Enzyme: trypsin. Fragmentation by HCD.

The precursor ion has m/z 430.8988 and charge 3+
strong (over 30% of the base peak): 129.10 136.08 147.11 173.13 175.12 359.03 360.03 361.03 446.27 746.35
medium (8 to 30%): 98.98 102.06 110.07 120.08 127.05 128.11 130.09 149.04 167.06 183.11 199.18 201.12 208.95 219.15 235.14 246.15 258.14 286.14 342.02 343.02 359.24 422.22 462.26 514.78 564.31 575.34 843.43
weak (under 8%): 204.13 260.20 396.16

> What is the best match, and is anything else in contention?
#1 YVRPDDVSLAR (very strong, 99%)

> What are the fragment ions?
175.12 [y1] | 246.15 [y2] | 359.24 [y3] | 446.27 [y4] | 514.78 [y9++] | 564.31 [y10++] | 746.35 [b6] | 235.14 [a2] | 136.08 [Imm-Y]